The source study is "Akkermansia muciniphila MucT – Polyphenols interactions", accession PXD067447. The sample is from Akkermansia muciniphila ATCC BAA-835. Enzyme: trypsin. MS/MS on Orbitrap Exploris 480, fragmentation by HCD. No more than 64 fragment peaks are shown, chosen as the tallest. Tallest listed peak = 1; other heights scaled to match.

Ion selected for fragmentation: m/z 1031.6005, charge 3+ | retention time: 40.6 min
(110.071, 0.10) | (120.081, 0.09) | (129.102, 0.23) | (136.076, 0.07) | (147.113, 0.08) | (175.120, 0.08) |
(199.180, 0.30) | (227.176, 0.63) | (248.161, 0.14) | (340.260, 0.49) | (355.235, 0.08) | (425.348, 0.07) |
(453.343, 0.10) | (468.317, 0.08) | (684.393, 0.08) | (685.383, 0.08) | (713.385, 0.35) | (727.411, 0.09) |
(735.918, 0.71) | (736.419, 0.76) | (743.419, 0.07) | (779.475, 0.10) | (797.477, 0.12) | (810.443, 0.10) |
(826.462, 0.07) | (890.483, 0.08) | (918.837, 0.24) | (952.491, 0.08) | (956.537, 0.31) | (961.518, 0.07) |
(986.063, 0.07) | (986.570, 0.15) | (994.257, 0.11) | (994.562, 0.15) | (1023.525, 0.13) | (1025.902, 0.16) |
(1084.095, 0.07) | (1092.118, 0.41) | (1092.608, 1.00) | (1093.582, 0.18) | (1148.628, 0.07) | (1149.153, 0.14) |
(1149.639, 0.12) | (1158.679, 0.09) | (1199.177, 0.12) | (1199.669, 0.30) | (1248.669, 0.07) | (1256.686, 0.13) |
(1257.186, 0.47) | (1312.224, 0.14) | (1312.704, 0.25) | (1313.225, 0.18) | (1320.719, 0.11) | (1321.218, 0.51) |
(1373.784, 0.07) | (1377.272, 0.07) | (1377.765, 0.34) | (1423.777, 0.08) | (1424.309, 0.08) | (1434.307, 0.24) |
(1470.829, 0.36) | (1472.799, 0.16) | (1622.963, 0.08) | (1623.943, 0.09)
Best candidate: ILLLQDTLPDKTTGLPGGTGSAIARELLTK, probability 0.90
Mods: none; Formula: C137H238N36O44; Error: +9.8 ppm; Share of listed intensity explained: 50%; Cleavages seen: 13 of 29; Species: Akkermansia muciniphila; Order not shown by the fragments: P9-D10, K11-L15, G17-T19, G20-L28
Annotated peaks:
mz,ion
129.102,y1-18
147.113,y1
199.180,a2
227.176,b2
248.161,y2
340.260,b3
355.235,internal LLQ
425.348,a4
453.343,b4
468.317,internal LLLQ
727.411,y15-17^2
735.918,y15^2
736.419,y15^2+i
779.475,b7-18
797.477,b7
986.063,y20^2
986.570,y20^2+i
1025.902,parent-17^3
1092.118,y22^2
1148.628,y23^2
1158.679,y11
1199.177,y24^2
1199.669,y24^2+i
1256.686,y25^2
1312.224,y26-17^2
1320.719,y26^2
1373.784,y14
1377.272,y27^2
1470.829,y15
1622.963,b15